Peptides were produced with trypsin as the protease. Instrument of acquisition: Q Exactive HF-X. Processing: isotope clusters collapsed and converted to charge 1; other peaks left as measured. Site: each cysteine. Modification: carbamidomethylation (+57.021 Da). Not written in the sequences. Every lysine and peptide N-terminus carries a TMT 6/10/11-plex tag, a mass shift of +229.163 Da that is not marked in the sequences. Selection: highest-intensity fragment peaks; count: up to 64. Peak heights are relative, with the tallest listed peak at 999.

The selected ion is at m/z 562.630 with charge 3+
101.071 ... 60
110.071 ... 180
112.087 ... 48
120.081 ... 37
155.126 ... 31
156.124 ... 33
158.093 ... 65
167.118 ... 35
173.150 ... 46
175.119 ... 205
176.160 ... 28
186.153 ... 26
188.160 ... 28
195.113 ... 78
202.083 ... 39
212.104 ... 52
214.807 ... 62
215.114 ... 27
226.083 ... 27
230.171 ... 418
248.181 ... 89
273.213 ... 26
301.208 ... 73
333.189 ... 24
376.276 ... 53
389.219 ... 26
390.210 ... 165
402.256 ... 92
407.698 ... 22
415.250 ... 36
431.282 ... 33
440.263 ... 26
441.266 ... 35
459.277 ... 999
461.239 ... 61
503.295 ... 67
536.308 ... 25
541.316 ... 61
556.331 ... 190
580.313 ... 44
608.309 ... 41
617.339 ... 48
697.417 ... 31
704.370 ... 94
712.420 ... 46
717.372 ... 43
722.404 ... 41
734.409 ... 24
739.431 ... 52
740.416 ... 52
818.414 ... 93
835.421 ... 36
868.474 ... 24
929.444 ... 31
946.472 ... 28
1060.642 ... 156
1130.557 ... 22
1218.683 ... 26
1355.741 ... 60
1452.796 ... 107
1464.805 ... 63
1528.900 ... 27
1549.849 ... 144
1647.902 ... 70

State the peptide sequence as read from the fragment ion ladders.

The uncharged mass of the precursor at m/z 562.630 (3+) is 1684.868 Da.

y ions read from the C-terminal end; the starting point is water plus a proton (19.018):
y1 175.119: +156.101 = R
y3 333.189: +158.070 = a mass that would fit A + S, or G + T
y4 390.210: +57.021 = G
y5 503.295: +113.085 = L/I
y6 617.339: +114.044 = N
y7 704.370: +87.031 = S
y8 818.414: +114.044 = N
y9 946.472: +128.058 = Q
y11 1130.557: +184.085 = a mass that would fit P + S
Last y -> MH+ (whole peptide): 555.32 = a gap (residues unknown)

Take a proton (1.007) as the start and read the b series from the N-terminus:
b1 301.208: +300.201 = A with the terminal +229.16
b2 402.256: +101.048 = T
b3 459.277: +57.021 = G
b4 556.331: +97.054 = P
b6 740.416: +184.085 = a mass that would fit P + S
b7 868.474: +128.058 = Q

These singly charged ions give only part of the sequence: ATGP{184.085}QNSNLG{158.070}R. L is written for L/I.

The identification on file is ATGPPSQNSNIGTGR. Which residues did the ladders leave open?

Gap 184.085 -> PS (184.085)
Gap 158.070 -> TG (158.069)
Its calculated mass is 1684.870 Da, and the precursor gives 1684.868.

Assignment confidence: confident
Annotation:
101.071 → immonium Q
112.087 → immonium R-NH3
158.093 → y_1-NH3
167.118 → int(PP-CO)
175.119 → y_1
195.113 → int(PP)
202.083 → int(NS)
215.114 → y_2-NH3
230.171 → whole tag
273.213 → a_1
301.208 → b_1
333.189 → y_3
390.210 → y_4
402.256 → b_2
431.282 → a_3
441.266 → b_3-H2O
459.277 → b_3
503.295 → y_5
556.331 → b_4
617.339 → y_6
704.370 → y_7
712.420 → a_6
722.404 → b_6-H2O
740.416 → b_6
818.414 → y_8
868.474 → b_7
929.444 → y_9-NH3
946.472 → y_9
1130.557 → y_11